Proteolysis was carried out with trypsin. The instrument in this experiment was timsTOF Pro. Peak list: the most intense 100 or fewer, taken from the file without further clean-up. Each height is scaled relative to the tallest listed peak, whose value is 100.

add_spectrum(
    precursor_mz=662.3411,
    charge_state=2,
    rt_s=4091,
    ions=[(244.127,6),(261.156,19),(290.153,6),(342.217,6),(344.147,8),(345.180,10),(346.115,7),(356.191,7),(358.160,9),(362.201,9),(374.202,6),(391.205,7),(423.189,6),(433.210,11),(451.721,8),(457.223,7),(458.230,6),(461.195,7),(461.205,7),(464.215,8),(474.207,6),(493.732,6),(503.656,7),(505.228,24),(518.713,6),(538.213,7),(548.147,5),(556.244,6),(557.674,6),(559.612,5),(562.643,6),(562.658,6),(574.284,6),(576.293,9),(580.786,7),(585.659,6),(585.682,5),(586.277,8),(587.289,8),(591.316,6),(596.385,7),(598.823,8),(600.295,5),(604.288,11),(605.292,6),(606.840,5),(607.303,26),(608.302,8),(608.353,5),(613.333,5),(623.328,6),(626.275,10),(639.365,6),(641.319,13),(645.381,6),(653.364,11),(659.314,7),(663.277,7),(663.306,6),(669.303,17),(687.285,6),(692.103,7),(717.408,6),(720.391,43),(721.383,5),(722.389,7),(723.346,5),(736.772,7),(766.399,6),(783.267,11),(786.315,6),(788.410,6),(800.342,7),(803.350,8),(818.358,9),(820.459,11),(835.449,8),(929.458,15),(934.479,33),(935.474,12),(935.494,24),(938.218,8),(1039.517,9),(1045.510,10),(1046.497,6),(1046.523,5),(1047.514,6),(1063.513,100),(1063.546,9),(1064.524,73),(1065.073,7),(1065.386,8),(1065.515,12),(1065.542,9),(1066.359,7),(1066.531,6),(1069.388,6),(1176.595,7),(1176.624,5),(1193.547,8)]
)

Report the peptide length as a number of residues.
11 residues.

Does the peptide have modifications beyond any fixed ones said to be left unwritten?
No, none to report.

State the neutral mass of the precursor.
Using (m/z − 1.00728) × 2, the mass is 1322.668 Da.

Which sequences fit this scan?
FLEDVITEMVK
Estimated confidence: confident

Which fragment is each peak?
| m/z | ion |
|---|---|
| 261.156 | b_2+ |
| 358.160 | int(LED) |
| 362.201 | a_3+ |
| 457.223 | int(LEDV) |
| 461.205 | int(TEMV) |
| 505.228 | b_4+ |
| 576.293 | a_5+ |
| 586.277 | b_5-H2O+ |
| 604.288 | b_5+ |
| 605.292 | b_5+ isotope |
| 607.303 | y_5+ |
| 608.302 | y_5+ isotope |
| 720.391 | y_6+ |
| 929.458 | b_8-H2O+ |
| 934.479 | y_8+ |
| 935.474 | y_8+ isotope |
| 1045.510 | y_9-H2O+ |
| 1046.497 | y_9-NH3+ |
| 1063.546 | y_9+ |
| 1176.624 | y_10+ |

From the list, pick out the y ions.
y5, y6, y8, y9 and y10.

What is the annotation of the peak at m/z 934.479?
m/z 934.479 represents y_8+, namely the last 8 residues (DVITEMVK), charge 1+.

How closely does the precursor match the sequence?
theoretical_mz=662.3469; error=-8.7 ppm.